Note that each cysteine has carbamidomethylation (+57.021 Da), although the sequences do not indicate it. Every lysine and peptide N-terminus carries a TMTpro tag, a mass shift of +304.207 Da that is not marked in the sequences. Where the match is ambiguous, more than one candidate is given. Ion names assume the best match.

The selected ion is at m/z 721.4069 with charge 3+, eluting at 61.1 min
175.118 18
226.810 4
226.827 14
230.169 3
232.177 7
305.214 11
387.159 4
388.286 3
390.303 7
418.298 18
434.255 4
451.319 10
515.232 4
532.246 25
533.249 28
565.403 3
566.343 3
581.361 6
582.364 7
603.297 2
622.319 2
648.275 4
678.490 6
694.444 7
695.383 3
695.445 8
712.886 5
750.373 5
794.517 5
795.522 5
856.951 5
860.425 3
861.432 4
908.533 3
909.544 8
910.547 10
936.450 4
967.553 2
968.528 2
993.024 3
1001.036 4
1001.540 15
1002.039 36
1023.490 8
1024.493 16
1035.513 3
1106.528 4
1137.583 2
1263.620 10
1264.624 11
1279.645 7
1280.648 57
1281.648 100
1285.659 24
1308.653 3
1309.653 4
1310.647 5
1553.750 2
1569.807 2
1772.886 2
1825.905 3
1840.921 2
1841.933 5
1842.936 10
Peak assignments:
m/z 451.319: y(1) +K
m/z 566.343: y(2) +D
m/z 695.383: y(3) +E
m/z 434.255: b(1) +E
m/z 622.319: b(3) +MG
m/z 750.373: b(4) +Q
m/z 936.450: b(5) +W
m/z 1035.513: b(6) +V
m/z 305.214: cleaved tag
Top hit: EMGQWVKEDK
Estimated probability: 90%
Lower-ranked matches: none in contention
PTMs: only the fixed ones; Calculated monoisotopic mass: 2161.2023 Da; Precursor mass error: -1.6 ppm; Explained intensity: 8%; Backbone bonds with an ion: 8 of 9; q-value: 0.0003

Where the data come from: Protease used: trypsin. Instrument of acquisition: Orbitrap Fusion Lumos.